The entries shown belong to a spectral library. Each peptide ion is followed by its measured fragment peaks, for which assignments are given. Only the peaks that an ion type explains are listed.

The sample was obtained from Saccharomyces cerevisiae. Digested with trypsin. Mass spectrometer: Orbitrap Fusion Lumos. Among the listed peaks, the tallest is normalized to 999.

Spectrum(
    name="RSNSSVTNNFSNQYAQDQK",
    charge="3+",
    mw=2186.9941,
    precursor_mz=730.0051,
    msms={120.081: (395, "immonium F"), 129.102: (80, "y1-H2O"), 130.086: (56, "y1-NH3"), 136.076: (63, "immonium Y"), 147.113: (80, "y1"), 216.098: (72, "internal TN"), 229.093: (69, "internal NN"), 243.109: (68, "internal NQ"), 244.093: (68, "internal QD"), 257.161: (86, "y2-H2O"), 258.145: (178, "y2-NH3"), 275.171: (229, "y2"), 330.140: (125, "internal TNN"), 357.680: (57, "b7-H2O^2"), 366.685: (96, "b7^2"), 390.198: (301, "y3"), 445.215: (72, "b4"), 472.216: (141, "b9-NH3^2"), 477.210: (72, "internal TNNF"), 480.729: (252, "b9^2"), 500.246: (76, "y4-H2O"), 501.230: (144, "y4-NH3"), 514.237: (87, "b5-H2O"), 518.256: (264, "y4"), 532.248: (273, "b5"), 545.749: (57, "b10-NH3^2"), 554.263: (273, "b10^2"), 572.265: (66, "y5-NH3"), 589.297: (604, "y5"), 603.321: (220, "a6"), 631.316: (826, "b6"), 646.285: (57, "b12-NH3^2"), 710.319: (94, "b13-NH3^2"), 714.354: (114, "b7-H2O"), 718.832: (124, "b13^2"), 732.365: (461, "b7"), 752.358: (677, "y6"), 846.407: (527, "b8"), 863.387: (160, "y7-NH3"), 880.417: (195, "y7"), 932.457: (139, "a9"), 943.425: (165, "b9-NH3"), 960.450: (999, "b9"), 977.435: (92, "y8-NH3"), 994.459: (433, "y8"), 1064.466: (227, "y9-NH3"), 1079.521: (163, "a10"), 1081.491: (850, "y9"), 1107.518: (224, "b10"), 1177.533: (94, "b11-NH3"), 1194.544: (157, "b11"), 1228.562: (146, "y10"), 1308.599: (79, "b12")}
)
Chance of being right: 99%

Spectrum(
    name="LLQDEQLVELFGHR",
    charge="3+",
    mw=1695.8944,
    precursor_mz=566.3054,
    msms={110.071: (82, "immonium H"), 120.081: (195, "immonium F"), 175.119: (236, "y1"), 199.180: (794, "a2"), 201.123: (122, "internal VE-CO"), 227.175: (207, "b2"), 229.118: (100, "internal VE"), 242.149: (100, "internal LQ"), 244.093: (105, "internal QD"), 318.181: (109, "internal LFG"), 369.199: (335, "y3"), 373.135: (203, "internal QDE"), 486.219: (98, "internal LQDE"), 516.267: (444, "y4"), 629.352: (456, "y5"), 671.841: (157, "y11^2"), 726.864: (363, "y12-H2O^2"), 727.362: (777, "b6"), 735.869: (246, "y12^2"), 736.373: (265, "y12^2+i"), 740.386: (94, "y6-H2O"), 758.394: (999, "y6"), 792.411: (150, "y13^2"), 840.445: (159, "b7"), 857.464: (700, "y7"), 921.510: (101, "b8-H2O"), 970.546: (366, "y8"), 1098.609: (120, "y9"), 1227.650: (113, "y10"), 1342.671: (86, "y11")}
)
Chance of being right: 99%

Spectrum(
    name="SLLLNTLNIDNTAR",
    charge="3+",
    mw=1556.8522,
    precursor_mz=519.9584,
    msms={173.128: (418, "a2"), 175.119: (50, "y1"), 199.181: (80, "internal LL-CO"), 200.139: (66, "internal LN-CO"), 201.123: (245, "b2"), 216.098: (130, "internal NT"), 227.175: (63, "internal LL"), 228.134: (72, "internal LN"), 229.118: (73, "internal ID"), 311.171: (53, "internal LNT-H2O"), 314.207: (153, "b3"), 329.181: (75, "internal LNT"), 341.218: (38, "internal LLN"), 347.204: (60, "y3"), 427.291: (50, "b4"), 442.266: (59, "internal LLNT"), 444.220: (38, "y4-NH3"), 461.247: (341, "y4"), 541.334: (42, "b5"), 559.247: (44, "y5-NH3"), 576.274: (732, "y5"), 624.372: (146, "b6-H2O"), 625.361: (98, "b6-NH3"), 642.383: (175, "b6"), 689.358: (343, "y6"), 786.375: (141, "y7-NH3"), 803.401: (999, "y7"), 852.485: (46, "b8-NH3"), 899.460: (35, "y8-NH3"), 916.486: (84, "y8"), 1017.534: (54, "y9"), 1131.575: (69, "y10")}
)
Chance of being right: 99%

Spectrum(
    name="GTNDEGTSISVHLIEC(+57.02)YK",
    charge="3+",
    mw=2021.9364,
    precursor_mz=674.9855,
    msms={110.071: (180, "immonium H"), 129.102: (304, "y1-H2O"), 131.082: (207, "a2"), 136.076: (248, "immonium Y"), 147.113: (239, "y1"), 159.076: (154, "b2"), 481.742: (206, "y7^2"), 574.791: (235, "y9^2"), 599.247: (227, "y4"), 712.334: (315, "y5"), 725.369: (208, "y12^2"), 753.885: (999, "y13^2"), 809.403: (291, "y14-H2O^2"), 818.405: (360, "y14^2"), 825.418: (338, "y6"), 875.922: (309, "y15^2"), 876.420: (390, "y15^2+i"), 932.942: (211, "y16^2"), 933.439: (337, "y16^2+i"), 962.475: (637, "y7"), 1061.546: (216, "y8"), 1148.577: (599, "y9")}
)
Chance of being right: 99%

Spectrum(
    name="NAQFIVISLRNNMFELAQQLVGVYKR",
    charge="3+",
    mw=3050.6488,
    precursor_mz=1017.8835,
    msms={120.081: (242, "immonium F"), 136.076: (245, "immonium Y"), 158.092: (117, "a2"), 173.128: (116, "internal IS-CO"), 175.119: (589, "y1"), 186.088: (162, "b2"), 201.123: (206, "internal IS"), 215.139: (165, "internal EL-CO"), 243.134: (146, "internal EL"), 314.146: (502, "b3"), 461.214: (402, "b4"), 466.277: (100, "y3"), 557.273: (100, "b5-NH3"), 574.300: (152, "b5"), 622.368: (377, "y5"), 673.372: (105, "b6"), 721.436: (326, "y6"), 834.522: (269, "y7"), 962.583: (332, "y8"), 1073.605: (122, "y9-NH3"), 1090.642: (356, "y9"), 1133.607: (263, "y19^2"), 1134.114: (494, "y19^2+i"), 1161.682: (296, "y10"), 1190.153: (324, "y20^2"), 1190.654: (750, "y20^2+i"), 1239.690: (583, "y21^2"), 1240.188: (999, "y21^2+i"), 1274.763: (153, "y11"), 1296.239: (267, "y22^2"), 1369.768: (236, "y23^2"), 1403.804: (97, "y12"), 1777.900: (103, "b15")}
)
Chance of being right: 90%

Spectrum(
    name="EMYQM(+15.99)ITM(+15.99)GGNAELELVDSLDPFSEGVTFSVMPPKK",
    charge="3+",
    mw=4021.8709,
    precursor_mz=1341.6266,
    msms={129.102: (48, "y1-H2O"), 136.076: (146, "immonium Y"), 215.138: (48, "internal IT"), 226.154: (68, "internal PK"), 243.134: (113, "internal EL"), 261.090: (68, "b2"), 292.129: (156, "internal YQ"), 323.207: (115, "internal PPK"), 372.260: (83, "y3"), 406.142: (76, "b3-H2O"), 439.165: (79, "internal YQM(+15.99)"), 451.304: (46, "y4-H2O"), 461.202: (52, "internal PFSE"), 469.313: (999, "y4"), 534.202: (100, "b4-H2O"), 552.211: (77, "b4"), 600.354: (196, "y5"), 617.293: (70, "internal PFSEGV"), 681.235: (274, "b5-H2O"), 699.247: (144, "b5"), 699.423: (56, "y6"), 748.334: (65, "b6-CH4SO"), 786.454: (171, "y7"), 794.322: (46, "b6-H2O"), 812.332: (149, "b6"), 825.932: (174, "y15^2"), 826.433: (201, "y15^2+i"), 883.450: (94, "y16^2"), 895.367: (73, "b7-H2O"), 933.520: (116, "y8"), 1034.574: (331, "y9"), 1133.641: (49, "y10"), 1190.660: (273, "y11"), 1319.703: (108, "y12"), 1406.737: (232, "y13"), 1482.235: (48, "y28^2"), 1553.812: (57, "y14"), 1650.858: (668, "y15"), 1765.881: (203, "y16"), 1966.001: (46, "y18")}
)
Chance of being right: 99%